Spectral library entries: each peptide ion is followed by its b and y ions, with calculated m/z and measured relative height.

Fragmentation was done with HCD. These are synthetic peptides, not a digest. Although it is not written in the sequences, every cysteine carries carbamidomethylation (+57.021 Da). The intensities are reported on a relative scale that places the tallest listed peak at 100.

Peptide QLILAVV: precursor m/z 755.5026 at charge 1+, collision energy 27
217.155 10 y(2)
242.150 62 b(2)
355.234 100 b(3)
401.276 8 y(4)
468.318 39 b(4)
514.360 6 y(5)
539.355 88 b(5)
638.424 54 b(6)

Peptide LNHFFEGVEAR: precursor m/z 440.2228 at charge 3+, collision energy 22
175.119 6 y(1)
188.103 2 y(3)++
228.134 2 b(2)
237.637 10 y(4)++
246.156 28 y(2)
266.148 6 y(5)++
330.169 4 b(5)++
330.669 2 y(6)++
365.193 7 b(3)
375.199 100 y(3)
394.690 14 b(6)++
404.203 2 y(7)++
423.201 8 b(7)++
472.735 2 b(8)++
474.267 16 y(4)
512.262 12 b(4)
531.289 80 y(5)
537.256 2 b(9)++
603.289 13 y(10)++
659.330 17 b(5)
660.331 25 y(6)
788.373 11 b(6)
807.400 1 y(7)
845.394 30 b(7)
944.462 2 b(8)
954.468 1 y(8)

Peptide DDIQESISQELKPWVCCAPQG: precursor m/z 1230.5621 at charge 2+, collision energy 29
204.098 6 y(2)
301.151 100 y(3)
344.145 6 b(3)
372.188 12 y(4)
472.204 6 b(4)
532.218 3 y(5)
601.246 10 b(5)
688.278 8 b(6)
692.249 10 y(6)
791.317 2 y(7)
801.362 4 b(7)
888.395 5 b(8)
1016.453 2 b(9)
1074.450 23 y(9)
1145.496 10 b(10)
1202.545 11 y(10)
1258.580 3 b(11)
1315.629 3 y(11)
1444.671 2 y(12)

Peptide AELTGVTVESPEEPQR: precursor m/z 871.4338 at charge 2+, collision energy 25
175.119 4 y(1)
201.087 16 b(2)
314.171 16 b(3)
400.230 37 y(3)
415.219 19 b(4)
472.240 14 b(5)
529.273 9 y(4)
571.309 38 b(6)
586.283 2 y(10)++
664.328 2 y(12)++
672.356 16 b(7)
714.852 10 y(13)++
755.368 53 y(6)
771.425 18 b(8)
842.400 57 y(7)
900.467 11 b(9)
971.443 76 y(8)
987.499 7 b(10)
1070.511 37 y(9)
1171.559 100 y(10)
1270.627 11 y(11)
1327.649 25 y(12)
1342.637 3 b(13)
1428.697 8 y(13)
1541.781 1 y(14)

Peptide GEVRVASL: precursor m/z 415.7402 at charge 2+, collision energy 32
132.102 100 y(1)
187.071 32 b(2)
219.134 66 y(2)
221.624 3 b(4)++
286.140 2 b(3)
290.171 2 y(3)
442.241 55 b(4)
541.309 28 b(5)
545.341 37 y(5)
612.346 67 b(6)
644.409 99 y(6)
699.378 75 b(7)

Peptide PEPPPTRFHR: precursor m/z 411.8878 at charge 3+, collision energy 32
175.119 24 y(1)
227.103 13 b(2)
312.178 1 y(2)
407.228 13 y(6)++
455.754 58 y(7)++
459.246 2 y(3)
504.280 100 y(8)++
568.802 4 y(9)++
813.448 5 y(6)
910.501 3 y(7)

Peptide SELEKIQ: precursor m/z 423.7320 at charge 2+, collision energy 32
147.076 27 y(1)
217.082 100 b(2)
260.160 29 y(2)
330.166 8 b(3)
388.255 48 y(3)
517.298 55 y(4)
630.382 71 y(5)